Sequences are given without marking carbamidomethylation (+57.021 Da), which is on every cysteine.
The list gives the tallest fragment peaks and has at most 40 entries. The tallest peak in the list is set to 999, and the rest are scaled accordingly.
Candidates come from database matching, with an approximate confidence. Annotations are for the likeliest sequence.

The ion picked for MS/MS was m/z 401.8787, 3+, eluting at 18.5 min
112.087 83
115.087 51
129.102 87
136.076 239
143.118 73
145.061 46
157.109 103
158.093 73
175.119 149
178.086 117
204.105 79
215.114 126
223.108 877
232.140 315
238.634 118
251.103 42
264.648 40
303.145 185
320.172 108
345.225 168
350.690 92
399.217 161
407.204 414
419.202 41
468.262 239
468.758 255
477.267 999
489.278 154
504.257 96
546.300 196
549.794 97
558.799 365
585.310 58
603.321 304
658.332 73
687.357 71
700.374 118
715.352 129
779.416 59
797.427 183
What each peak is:
477.267,y10++
223.108,a2
407.204,b3
558.799,y11++
232.140,y2
603.321,y7
468.758,y10-NH3++
468.262,y10-H2O++
136.076,imm Y
546.300,y6
797.427,y9
345.225,y3
399.217,y9++
489.278,y5
175.119,y1
715.352,b7
215.114,y2-NH3
700.374,y8
320.172,int. YR
157.109,y1-H2O
549.794,y11-H2O++
504.257,b4
350.690,y8++
112.087,imm R-NH3
204.105,b3++
658.332,b6
158.093,y1-NH3
687.357,a7
779.416,y9-H2O
585.310,y7-H2O
145.061,int. GS
251.103,b2
264.648,y6-H2O++
Match: SYRPPGGSGIGR
Probability: 0.99
Modifications: none
Elemental formula: C51H82N18O16
Intensity explained: 91%

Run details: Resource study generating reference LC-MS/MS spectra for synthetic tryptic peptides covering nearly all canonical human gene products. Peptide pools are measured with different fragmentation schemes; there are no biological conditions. Recorded for this sample: run type: standard. The experiment used HCD for fragmentation. Source: synthetic peptides.